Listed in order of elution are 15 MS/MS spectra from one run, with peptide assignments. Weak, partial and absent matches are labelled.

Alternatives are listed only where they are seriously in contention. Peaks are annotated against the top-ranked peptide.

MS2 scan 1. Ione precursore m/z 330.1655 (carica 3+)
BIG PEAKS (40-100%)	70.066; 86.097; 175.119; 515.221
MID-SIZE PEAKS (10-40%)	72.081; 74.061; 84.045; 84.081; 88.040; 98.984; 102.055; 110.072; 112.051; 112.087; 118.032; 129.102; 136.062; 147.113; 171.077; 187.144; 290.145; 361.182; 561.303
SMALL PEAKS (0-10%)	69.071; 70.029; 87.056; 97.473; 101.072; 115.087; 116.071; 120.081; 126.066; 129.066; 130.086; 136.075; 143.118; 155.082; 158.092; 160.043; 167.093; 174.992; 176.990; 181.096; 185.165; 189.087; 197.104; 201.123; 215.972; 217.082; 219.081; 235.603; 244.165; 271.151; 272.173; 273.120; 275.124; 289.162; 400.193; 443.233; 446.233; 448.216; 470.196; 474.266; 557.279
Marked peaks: {"84.045": "imm(E-H2O)", "86.097": "imm(L/I)", "87.056": "a1", "88.040": "imm(D)", "102.055": "imm(E)", "112.087": "imm(R-NH3)", "158.092": "y1-NH3", "175.119": "y1", "181.096": "y3++", "197.104": "y5+++", "271.151": "b2", "273.120": "y2-NH3", "290.145": "y2", "361.182": "y3", "400.193": "b3", "474.266": "y4", "515.221": "b4"}
Candidate: (cam)-GREDIADR (prob. 0.55); GRE(cam)DIADR (prob. 0.10)
Localization is not certain.

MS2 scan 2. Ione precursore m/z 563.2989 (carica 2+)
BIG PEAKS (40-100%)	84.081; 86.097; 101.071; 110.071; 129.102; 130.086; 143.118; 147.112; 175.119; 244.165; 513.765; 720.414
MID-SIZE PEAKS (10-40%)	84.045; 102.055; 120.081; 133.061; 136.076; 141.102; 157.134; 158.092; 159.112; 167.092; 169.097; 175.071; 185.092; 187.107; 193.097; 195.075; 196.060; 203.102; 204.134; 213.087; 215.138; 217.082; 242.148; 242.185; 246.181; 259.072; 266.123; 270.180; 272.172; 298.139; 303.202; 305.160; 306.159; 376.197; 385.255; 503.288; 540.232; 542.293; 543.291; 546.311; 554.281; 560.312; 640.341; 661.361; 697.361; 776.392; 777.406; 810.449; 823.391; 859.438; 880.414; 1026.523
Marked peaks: none
Candidate: unidentified

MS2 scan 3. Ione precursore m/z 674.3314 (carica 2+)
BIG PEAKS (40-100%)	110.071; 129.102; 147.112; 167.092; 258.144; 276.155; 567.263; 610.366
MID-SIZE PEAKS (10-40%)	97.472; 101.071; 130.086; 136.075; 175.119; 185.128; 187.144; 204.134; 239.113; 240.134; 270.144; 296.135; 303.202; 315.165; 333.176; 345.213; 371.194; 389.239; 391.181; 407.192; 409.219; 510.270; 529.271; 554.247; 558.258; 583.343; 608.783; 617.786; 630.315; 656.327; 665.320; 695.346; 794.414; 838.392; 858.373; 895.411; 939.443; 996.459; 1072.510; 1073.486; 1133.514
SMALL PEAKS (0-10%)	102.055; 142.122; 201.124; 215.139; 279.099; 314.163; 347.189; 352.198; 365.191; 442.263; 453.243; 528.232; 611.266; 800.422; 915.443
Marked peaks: none
Candidate: none found

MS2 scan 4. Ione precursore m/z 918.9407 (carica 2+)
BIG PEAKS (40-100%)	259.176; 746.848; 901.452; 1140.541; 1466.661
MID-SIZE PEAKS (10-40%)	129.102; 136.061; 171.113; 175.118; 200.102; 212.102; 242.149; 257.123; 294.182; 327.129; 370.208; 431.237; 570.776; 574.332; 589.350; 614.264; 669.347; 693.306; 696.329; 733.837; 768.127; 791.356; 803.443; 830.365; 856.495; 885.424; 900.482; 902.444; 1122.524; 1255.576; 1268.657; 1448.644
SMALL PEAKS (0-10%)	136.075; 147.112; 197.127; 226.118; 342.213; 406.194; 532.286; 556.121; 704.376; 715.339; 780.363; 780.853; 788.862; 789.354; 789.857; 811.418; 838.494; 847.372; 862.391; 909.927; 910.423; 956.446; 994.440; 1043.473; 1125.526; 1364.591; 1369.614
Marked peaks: {"129.102": "y1-H2O", "147.112": "y1", "171.113": "b2", "200.102": "internal AQ", "212.102": "internal PN", "226.118": "internal QP", "242.149": "b3", "257.123": "internal GAQ", "294.182": "y2", "327.129": "internal PND", "342.213": "a4", "370.208": "b4", "431.237": "y3", "532.286": "y4", "570.776": "y10++", "669.347": "y5", "696.329": "b7", "733.837": "y13++", "788.862": "y14-H2O++", "789.354": "y14-NH3++", "789.857": "y14-NH3++ 13C", "885.424": "y7", "909.927": "precursor-NH3++", "910.423": "precursor-NH3++ 13C", "956.446": "y8", "1122.524": "y10-H2O", "1140.541": "y10", "1255.576": "y11", "1369.614": "y12", "1448.644": "y13-H2O", "1466.661": "y13"}
Candidate: IGAQPNDPSASEHTHFK as its M+1 isotope (prob. 0.99)

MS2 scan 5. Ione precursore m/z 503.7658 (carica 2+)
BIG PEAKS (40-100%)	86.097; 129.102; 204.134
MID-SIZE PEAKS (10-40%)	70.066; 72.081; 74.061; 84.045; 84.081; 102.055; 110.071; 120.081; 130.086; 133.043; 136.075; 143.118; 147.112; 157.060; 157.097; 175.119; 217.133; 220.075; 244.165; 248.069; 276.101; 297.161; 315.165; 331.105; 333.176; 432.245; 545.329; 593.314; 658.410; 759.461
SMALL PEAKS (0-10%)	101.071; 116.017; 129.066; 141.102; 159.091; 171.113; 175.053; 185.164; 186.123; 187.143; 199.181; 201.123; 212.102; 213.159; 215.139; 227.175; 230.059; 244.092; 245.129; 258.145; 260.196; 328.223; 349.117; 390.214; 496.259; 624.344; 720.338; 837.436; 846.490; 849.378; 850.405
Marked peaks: {"72.081": "imm(V)", "74.061": "imm(T)", "84.081": "imm(K-NH3)", "86.097": "imm(L/I)", "129.102": "y1-H2O", "130.086": "y1-NH3", "133.043": "a1", "147.112": "y1", "186.123": "y2-H2O", "204.134": "y2", "220.075": "a2", "230.059": "b2-H2O", "248.069": "b2", "315.165": "y3-H2O", "328.223": "internal TIL", "331.105": "b3-H2O", "333.176": "y3", "349.117": "b3", "432.245": "y4", "545.329": "y5", "658.410": "y6", "759.461": "y7", "846.490": "y8"}
Candidate: C(cam)STILVQ(deam)GK (prob. 0.99)

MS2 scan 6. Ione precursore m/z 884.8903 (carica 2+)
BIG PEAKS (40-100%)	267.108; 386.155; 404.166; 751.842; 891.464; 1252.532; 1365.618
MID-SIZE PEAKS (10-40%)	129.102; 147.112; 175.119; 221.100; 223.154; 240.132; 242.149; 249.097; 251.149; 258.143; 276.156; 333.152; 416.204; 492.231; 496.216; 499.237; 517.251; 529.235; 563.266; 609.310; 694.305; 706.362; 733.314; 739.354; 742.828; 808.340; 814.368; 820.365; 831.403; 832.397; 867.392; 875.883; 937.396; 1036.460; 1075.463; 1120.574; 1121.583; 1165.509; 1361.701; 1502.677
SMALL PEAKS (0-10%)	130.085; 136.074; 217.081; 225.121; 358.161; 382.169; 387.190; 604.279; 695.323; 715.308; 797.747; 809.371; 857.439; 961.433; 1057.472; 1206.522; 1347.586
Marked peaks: {"129.102": "y1-H2O", "130.085": "y1-NH3", "147.112": "y1", "217.081": "internal SE", "223.154": "internal HL-CO", "249.097": "b2-H2O", "251.149": "internal HL", "258.143": "y2-H2O", "267.108": "b2", "276.156": "y2", "358.161": "internal EVQ(deam)", "386.155": "b3-H2O", "387.190": "y3-H2O", "404.166": "b3", "492.231": "y4", "499.237": "b4-H2O", "517.251": "b4", "529.235": "b9-H2O++", "563.266": "y5", "604.279": "b5", "694.305": "y6", "715.308": "b6-H2O", "733.314": "b6", "742.828": "y13-H2O++", "751.842": "y13++", "808.340": "y7", "814.368": "b7-H2O", "820.365": "y14++", "832.397": "b7", "875.883": "precursor-H2O++", "937.396": "y8", "961.433": "b8", "1036.460": "y9", "1057.472": "b9-H2O", "1075.463": "b9", "1165.509": "y10", "1206.522": "b10", "1252.532": "y11", "1347.586": "b12-NH3", "1365.618": "y12", "1502.677": "y13"}
Candidate: EHHLSEVQ(deam)NMASEEK (prob. 0.98)

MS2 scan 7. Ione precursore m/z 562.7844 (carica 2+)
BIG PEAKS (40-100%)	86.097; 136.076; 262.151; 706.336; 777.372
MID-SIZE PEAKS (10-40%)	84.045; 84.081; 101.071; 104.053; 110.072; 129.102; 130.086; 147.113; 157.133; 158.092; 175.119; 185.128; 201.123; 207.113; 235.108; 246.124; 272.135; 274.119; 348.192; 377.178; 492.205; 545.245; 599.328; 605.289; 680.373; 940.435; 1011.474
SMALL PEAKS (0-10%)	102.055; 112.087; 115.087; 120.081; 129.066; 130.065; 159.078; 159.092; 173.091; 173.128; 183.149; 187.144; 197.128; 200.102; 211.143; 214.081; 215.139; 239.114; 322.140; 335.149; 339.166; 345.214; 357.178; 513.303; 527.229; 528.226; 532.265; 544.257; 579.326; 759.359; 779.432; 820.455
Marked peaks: {"86.097": "imm(L/I)", "112.087": "imm(R-NH3)", "136.076": "imm(Y)", "157.133": "a2", "158.092": "y1-NH3", "173.091": "internal AT", "175.119": "y1", "185.128": "b2", "187.144": "internal TI-CO", "197.128": "internal TI-H2O", "207.113": "internal AY-CO", "215.139": "internal TI", "235.108": "internal AY", "262.151": "y2", "348.192": "b3", "377.178": "y3", "492.205": "y4", "605.289": "y5", "706.336": "y6", "759.359": "y7-H2O", "777.372": "y7", "940.435": "y8", "1011.474": "y9"}
Candidate: LAYATIN(deam)DSR (prob. 0.99)

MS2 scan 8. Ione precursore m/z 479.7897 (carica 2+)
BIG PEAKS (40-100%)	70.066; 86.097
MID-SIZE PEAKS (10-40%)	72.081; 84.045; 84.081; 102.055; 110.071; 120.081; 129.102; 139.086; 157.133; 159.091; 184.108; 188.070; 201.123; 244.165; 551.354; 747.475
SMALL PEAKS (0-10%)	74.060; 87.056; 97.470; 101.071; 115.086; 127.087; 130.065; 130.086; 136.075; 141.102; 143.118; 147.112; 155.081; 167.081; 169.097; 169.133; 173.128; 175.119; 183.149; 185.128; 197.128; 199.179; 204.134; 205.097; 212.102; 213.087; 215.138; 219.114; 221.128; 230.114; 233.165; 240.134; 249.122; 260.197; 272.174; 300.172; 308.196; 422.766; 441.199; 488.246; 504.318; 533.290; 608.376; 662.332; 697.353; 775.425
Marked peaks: {"70.066": "imm(P)", "72.081": "imm(V)", "84.081": "imm(K-NH3)", "86.097": "imm(L/I)", "87.056": "a1", "129.102": "y1-H2O", "130.086": "y1-NH3", "147.112": "y1", "169.133": "internal PV-CO", "184.108": "a2", "197.128": "internal PV", "212.102": "b2", "244.165": "y2", "308.196": "internal PPL", "422.766": "y8++", "504.318": "internal PVPPL", "551.354": "y5", "747.475": "y7"}
Candidate: (cam)-GPPVPPLPK (prob. 0.85)

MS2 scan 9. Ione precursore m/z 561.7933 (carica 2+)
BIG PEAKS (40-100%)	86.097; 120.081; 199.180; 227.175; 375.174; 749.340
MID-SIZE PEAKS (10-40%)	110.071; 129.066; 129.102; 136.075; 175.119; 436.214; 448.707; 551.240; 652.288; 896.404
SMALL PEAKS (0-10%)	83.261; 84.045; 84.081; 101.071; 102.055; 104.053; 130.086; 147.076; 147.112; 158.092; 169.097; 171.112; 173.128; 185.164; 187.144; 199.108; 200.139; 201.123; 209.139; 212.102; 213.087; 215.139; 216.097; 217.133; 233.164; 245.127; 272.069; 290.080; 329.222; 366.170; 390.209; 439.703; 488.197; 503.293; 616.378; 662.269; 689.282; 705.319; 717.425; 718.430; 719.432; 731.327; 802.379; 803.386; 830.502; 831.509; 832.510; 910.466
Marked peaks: {"86.097": "imm(L/I)", "120.081": "imm(F)", "158.092": "y1-NH3", "171.112": "internal PT-CO", "175.119": "y1", "199.108": "internal PT", "199.180": "a2", "227.175": "b2", "245.127": "y2-NH3", "366.170": "y7-H2O++", "375.174": "y7++", "436.214": "y4", "439.703": "y8-H2O++", "448.707": "y8++", "488.197": "internal PTN(deam)SS", "551.240": "y5", "652.288": "y6", "731.327": "y7-H2O", "749.340": "y7", "896.404": "y8"}
Candidate: LLFPTN(deam)SSSR (prob. 0.99)

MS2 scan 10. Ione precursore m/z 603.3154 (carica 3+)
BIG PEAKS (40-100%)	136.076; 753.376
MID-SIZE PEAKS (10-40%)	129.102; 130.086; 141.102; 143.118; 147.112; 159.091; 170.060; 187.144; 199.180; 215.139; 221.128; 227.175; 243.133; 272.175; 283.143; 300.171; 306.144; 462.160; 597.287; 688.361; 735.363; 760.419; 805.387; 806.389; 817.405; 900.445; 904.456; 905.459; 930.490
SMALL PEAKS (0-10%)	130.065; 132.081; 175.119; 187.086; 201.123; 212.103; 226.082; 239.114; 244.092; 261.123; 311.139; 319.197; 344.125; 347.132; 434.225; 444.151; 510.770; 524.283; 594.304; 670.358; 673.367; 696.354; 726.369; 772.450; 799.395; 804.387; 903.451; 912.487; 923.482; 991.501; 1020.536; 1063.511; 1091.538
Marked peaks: {"129.102": "y1-H2O", "130.086": "y1-NH3", "147.112": "y1", "187.144": "y3++", "215.139": "a2", "243.133": "b2", "904.456": "precursor++"}
Candidate: IENPNSLQDQ(deam)SHALLK (prob. 0.30); IENPNSLQDQSHALLK as its M+1 isotope (prob. 0.25)
The extra dalton could be deamidation or an isotope peak.

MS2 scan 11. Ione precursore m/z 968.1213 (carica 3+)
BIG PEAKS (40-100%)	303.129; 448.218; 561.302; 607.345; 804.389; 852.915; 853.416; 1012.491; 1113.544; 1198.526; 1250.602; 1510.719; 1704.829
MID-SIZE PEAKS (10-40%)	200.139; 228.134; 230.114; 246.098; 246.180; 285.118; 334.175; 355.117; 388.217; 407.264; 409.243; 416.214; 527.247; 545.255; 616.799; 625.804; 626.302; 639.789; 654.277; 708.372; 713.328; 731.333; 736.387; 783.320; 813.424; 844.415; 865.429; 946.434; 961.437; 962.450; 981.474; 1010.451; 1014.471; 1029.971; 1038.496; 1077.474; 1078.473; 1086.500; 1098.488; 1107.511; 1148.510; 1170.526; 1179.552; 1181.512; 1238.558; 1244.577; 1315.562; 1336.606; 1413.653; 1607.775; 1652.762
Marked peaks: {"200.139": "internal NL-CO", "228.134": "internal NL", "246.180": "y2", "285.118": "b3-H2O", "303.129": "b3", "355.117": "internal HGC(cam)", "388.217": "a4", "409.243": "y3", "416.214": "b4", "527.247": "b5-H2O", "545.255": "b5", "607.345": "y5", "616.799": "y10-H2O++", "625.804": "y10++", "626.302": "y10++ 13C", "639.789": "b11-NH3++", "713.328": "b6-H2O", "731.333": "b6", "736.387": "y6", "804.389": "y13++", "844.415": "b7", "852.915": "y14++", "853.416": "y14++ 13C", "865.429": "y7", "961.437": "y16++", "962.450": "precursor-NH3+++", "981.474": "b8", "1010.451": "b17-H2O++", "1012.491": "y8", "1029.971": "y17++", "1038.496": "b9", "1086.500": "y18++", "1113.544": "y9", "1148.510": "b19++", "1170.526": "a10", "1179.552": "y19++", "1181.512": "b10-NH3", "1198.526": "b10", "1238.558": "b21-H2O++", "1250.602": "y10", "1413.653": "y11", "1510.719": "y12", "1607.775": "y13", "1652.762": "b14", "1704.829": "y14"}
Candidate: STNLEWLHGC(cam)PPPYHTFEEPTYVK (prob. 0.99)

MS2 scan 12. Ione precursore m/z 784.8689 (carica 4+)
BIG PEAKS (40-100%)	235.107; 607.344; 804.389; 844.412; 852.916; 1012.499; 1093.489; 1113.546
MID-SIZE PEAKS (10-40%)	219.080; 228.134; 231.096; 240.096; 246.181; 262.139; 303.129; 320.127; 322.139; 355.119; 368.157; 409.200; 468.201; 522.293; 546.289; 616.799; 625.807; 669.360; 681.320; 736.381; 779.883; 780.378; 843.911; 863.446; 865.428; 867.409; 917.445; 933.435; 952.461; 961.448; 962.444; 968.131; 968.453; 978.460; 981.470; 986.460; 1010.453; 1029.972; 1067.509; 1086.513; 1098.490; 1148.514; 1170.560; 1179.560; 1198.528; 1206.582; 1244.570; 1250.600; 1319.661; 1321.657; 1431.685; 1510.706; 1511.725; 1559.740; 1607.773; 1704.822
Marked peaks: {"228.134": "internal NL", "235.107": "b2", "246.181": "y2", "303.129": "internal STN", "322.139": "b3", "355.119": "internal HGC(cam)", "468.201": "internal LHGC(cam)", "607.344": "y5", "616.799": "y10-H2O++", "625.807": "y10++", "736.381": "y6", "804.389": "y13++", "843.911": "y14-H2O++", "844.412": "y14-H2O++ 13C", "852.916": "y14++", "865.428": "y7", "867.409": "y21+++", "961.448": "y16++", "1012.499": "y8", "1029.972": "y17++", "1086.513": "y18++", "1113.546": "y9", "1179.560": "y19++", "1250.600": "y10", "1510.706": "y12", "1607.773": "y13", "1704.822": "y14"}
Candidate: YASTNLEWLHGC(cam)PPPYHTFEEPTYVK (prob. 0.99)

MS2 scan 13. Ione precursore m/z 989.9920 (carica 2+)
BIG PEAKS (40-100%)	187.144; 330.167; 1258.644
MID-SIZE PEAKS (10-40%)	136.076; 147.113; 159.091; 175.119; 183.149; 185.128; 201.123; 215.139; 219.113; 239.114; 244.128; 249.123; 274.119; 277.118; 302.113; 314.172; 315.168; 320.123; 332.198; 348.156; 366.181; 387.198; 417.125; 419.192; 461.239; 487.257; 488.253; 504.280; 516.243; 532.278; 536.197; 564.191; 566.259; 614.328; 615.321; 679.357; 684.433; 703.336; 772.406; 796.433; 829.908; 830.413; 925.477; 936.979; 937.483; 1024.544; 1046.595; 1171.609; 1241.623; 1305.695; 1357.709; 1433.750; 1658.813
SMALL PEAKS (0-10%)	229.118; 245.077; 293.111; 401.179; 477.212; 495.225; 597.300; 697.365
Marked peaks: {"147.113": "y1", "244.128": "b3", "315.168": "b4", "684.433": "y6", "937.483": "y18-H2O++", "1046.595": "y9", "1305.695": "y11", "1433.750": "y13"}
Candidate: SGVAAC(cam)GAC(cam)VFTNPLEVVK (prob. 0.80)

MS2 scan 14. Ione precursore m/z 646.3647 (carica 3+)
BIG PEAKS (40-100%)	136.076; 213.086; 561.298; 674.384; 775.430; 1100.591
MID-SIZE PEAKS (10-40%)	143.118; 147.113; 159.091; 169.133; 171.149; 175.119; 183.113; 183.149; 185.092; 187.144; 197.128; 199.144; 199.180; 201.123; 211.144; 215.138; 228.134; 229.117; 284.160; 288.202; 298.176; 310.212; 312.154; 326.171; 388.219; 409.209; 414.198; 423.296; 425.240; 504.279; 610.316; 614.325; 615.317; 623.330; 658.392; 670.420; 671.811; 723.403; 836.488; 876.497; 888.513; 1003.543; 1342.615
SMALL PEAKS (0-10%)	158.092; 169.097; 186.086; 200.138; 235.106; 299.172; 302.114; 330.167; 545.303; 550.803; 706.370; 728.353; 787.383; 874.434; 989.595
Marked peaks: {"158.092": "y1-NH3", "169.133": "internal PV-CO", "175.119": "y1", "183.149": "internal LP-CO", "185.092": "internal DP-CO", "186.086": "internal NA", "187.144": "internal IT-CO", "197.128": "internal PV", "200.138": "a2", "201.123": "internal N(deam)I-CO", "211.144": "internal LP", "213.086": "internal DP", "215.138": "internal IT", "228.134": "b2", "229.117": "internal N(deam)I", "288.202": "y2", "299.172": "b3", "310.212": "internal PVL", "312.154": "internal DPV", "326.171": "internal LPN(deam)", "330.167": "internal N(deam)IT", "388.219": "y7++", "414.198": "b4", "423.296": "internal PVLL", "425.240": "internal DPVL", "504.279": "y4", "550.803": "y10++", "561.298": "y5", "610.316": "b6", "674.384": "y6", "706.370": "b7-NH3", "723.403": "b7", "775.430": "y7", "836.488": "b8", "888.513": "y8", "1003.543": "y9", "1100.591": "y10"}
Candidate: INADPVLLPN(deam)ITLGSEIR as its M+1 isotope (prob. 0.90)

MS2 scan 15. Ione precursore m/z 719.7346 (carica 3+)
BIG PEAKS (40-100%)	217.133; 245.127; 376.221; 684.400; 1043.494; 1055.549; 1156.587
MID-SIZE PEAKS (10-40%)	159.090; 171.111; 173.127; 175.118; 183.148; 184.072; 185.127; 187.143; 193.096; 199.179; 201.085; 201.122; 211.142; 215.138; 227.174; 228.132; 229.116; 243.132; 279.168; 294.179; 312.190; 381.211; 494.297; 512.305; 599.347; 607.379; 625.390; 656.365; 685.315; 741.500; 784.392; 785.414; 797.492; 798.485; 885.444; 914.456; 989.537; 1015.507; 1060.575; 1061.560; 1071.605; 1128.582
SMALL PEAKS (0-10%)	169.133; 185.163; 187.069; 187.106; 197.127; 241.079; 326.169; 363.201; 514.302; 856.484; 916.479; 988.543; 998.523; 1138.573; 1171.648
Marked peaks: {"279.168": "y2", "294.179": "internal PLT-H2O", "312.190": "internal PLT", "376.221": "y3", "512.305": "internal PLTSL", "599.347": "b5", "625.390": "internal PLTSLL", "656.365": "b6", "785.414": "b7", "914.456": "b8", "1043.494": "b9", "1128.582": "a10", "1138.573": "b10-H2O", "1156.587": "b10"}
Candidate: RDTLLGEEELPLTSLLPFL as its M+1 isotope (prob. 0.90)

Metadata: The biological source of the sample is Mus musculus. Sample details: genotype: wild type. The enzyme used for digestion was trypsin. How were the spectra acquired? On Q Exactive Plus, using HCD.